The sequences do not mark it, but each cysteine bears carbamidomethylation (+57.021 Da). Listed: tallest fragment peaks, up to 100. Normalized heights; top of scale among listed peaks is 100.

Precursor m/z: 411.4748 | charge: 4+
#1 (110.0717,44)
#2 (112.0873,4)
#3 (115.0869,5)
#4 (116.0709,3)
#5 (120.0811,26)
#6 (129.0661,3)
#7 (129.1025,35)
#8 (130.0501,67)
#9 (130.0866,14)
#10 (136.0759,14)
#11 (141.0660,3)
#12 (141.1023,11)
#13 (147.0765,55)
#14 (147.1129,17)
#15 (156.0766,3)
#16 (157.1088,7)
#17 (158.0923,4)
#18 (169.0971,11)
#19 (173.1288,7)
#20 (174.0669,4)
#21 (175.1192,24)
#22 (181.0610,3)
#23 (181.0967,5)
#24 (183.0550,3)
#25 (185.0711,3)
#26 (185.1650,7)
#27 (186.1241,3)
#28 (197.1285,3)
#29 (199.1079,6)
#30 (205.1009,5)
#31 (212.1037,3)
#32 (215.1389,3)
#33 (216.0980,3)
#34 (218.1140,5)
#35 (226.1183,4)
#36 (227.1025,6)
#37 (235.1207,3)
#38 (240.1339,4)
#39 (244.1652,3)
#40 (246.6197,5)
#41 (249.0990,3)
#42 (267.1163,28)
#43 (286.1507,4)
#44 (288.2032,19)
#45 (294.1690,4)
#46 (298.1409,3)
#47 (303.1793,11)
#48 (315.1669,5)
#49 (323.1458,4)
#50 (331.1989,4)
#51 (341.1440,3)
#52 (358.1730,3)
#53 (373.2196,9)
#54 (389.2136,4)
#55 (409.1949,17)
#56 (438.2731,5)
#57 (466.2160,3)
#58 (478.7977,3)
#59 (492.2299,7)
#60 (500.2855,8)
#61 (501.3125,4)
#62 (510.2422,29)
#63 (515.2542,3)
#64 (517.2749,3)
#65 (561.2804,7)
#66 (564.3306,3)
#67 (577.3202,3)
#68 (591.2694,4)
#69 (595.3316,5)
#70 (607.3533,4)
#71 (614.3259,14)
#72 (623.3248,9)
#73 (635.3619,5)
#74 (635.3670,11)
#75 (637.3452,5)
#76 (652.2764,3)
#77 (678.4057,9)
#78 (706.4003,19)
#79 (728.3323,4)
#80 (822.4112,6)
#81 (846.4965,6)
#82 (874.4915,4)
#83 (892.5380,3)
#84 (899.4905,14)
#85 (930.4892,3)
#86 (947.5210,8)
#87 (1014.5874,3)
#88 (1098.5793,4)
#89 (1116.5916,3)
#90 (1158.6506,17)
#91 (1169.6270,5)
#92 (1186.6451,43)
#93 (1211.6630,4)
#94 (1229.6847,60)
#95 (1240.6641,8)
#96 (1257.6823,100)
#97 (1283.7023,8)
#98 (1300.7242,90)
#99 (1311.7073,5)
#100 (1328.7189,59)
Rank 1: RHDTLPARPAAAAPAQ
Confidence: high
Alternative assignments: none
Molecular formula: C70H115N25O21 | Monoisotopic mass: 1641.8699 Da | Precursor error: +0.1 ppm | Cleavages seen: 10 of 15 | Measured neutral mass: 1641.870 Da
Peak annotations: y1 147.0765, y2 218.1140, y3 315.1669, b2 294.1690, b3 409.1949, b3 2+ 205.1009, b4 510.2422, b5 623.3248, b8 947.5210, b11 1186.6451, b12 1257.6823, b13 1328.7189, y1-H2O 129.0661, y1-NH3 130.0501, y3-NH3 298.1409, b4-H2O 492.2299, b4-H2O 2+ 246.6197, b8-NH3 930.4892, b10-NH3 1098.5793, b11-NH3 1169.6270, b12-NH3 1240.6641, a5 595.3316, a11 1158.6506, a12 1229.6847, a13 1300.7242, int PA-CO 141.1023, int PA 169.0971, int TL-H2O 197.1285, int TL 215.1389, int PAA 240.1339, imm. H 110.0717, imm. R-NH3 112.0873

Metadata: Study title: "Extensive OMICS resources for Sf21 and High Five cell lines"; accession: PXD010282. The study covers Spodoptera frugiperda and Trichoplusia ni. Experimental condition: strain: Sf21; material: cells; extract: tryptic peptides, high pH reversed-phase prefractionated; method: MaxQuant Andromeda peak list, HCD FTMS. The proteins had been digested by trypsin. Charge deconvolution was applied to those fragments whose charge was readable.